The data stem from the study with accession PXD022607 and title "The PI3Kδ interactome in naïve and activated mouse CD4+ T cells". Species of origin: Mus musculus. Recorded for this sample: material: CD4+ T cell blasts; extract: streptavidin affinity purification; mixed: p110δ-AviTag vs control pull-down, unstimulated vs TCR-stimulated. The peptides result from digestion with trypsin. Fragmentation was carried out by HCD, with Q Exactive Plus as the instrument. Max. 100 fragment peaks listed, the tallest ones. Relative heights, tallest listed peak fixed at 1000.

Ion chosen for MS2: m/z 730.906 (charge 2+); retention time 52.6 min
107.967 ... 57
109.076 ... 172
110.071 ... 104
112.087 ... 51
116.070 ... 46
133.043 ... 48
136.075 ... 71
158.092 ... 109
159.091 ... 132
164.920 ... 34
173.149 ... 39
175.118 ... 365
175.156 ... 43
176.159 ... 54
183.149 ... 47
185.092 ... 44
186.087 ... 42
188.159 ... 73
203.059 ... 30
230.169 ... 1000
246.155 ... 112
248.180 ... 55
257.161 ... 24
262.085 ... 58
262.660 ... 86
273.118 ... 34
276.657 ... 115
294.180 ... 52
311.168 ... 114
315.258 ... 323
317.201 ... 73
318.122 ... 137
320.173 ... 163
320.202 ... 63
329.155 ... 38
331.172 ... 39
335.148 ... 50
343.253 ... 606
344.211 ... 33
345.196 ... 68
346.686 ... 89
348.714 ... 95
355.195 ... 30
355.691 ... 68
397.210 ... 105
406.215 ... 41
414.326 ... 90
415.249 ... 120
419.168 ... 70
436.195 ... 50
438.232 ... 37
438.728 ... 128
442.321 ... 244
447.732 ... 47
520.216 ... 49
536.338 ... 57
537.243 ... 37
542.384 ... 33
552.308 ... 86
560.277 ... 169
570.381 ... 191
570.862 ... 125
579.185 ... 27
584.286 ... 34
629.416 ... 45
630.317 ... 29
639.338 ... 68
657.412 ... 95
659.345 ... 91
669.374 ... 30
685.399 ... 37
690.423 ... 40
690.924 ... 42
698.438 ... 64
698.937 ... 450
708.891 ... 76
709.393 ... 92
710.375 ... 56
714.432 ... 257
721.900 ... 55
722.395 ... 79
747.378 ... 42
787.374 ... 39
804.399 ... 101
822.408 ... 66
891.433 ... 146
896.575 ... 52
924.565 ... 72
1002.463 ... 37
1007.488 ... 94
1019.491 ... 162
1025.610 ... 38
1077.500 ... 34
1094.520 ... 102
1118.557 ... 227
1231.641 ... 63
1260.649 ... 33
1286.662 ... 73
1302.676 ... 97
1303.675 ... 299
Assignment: (+229.16)-LVQSGPLTTC(+57.02)R
Estimated confidence: 0.99
Not ruled out: n/a
Modified residues: a TMT 6/10/11-plex tag on the N-terminus and carbamidomethylation on C10 | Formula: C59[13C]4H110N17[15N]O19S | Theoretical neutral mass: 1459.8020 Da | Cleavages seen: 9 of 10 | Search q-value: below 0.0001 | Organism: Mus musculus | Neutral mass: 1459.797 Da | Stretches of unproven order: P6-L7
Peaks accounted for:
y1+: 175.12
y2+: 335.15
y3+: 436.20
y4+: 537.24
y6+: 747.38
y7+: 804.40
y8+: 891.43
y9+: 1019.49
y10+: 1118.56
b1+: 343.25
b2+: 442.32
b3+: 570.38
b4+: 657.41
b5+: 714.43
b7+: 924.57
b8+: 1025.61
y1-NH3+: 158.09
y2-NH3+: 318.12
y3-NH3+: 419.17
y4-NH3+: 520.22
y7-NH3+: 787.37
y9-NH3+: 1002.46
a1+: 315.26
a2+: 414.33
a3+: 542.38
a4+: 629.42
a7+: 896.58
precursor-H2O++: 721.90
precursor-NH3++: 722.40
int(QSG): 273.12
int(SGPL): 355.20
immonium R-NH3: 112.09
immonium C(cam): 133.04
intact tag: 230.17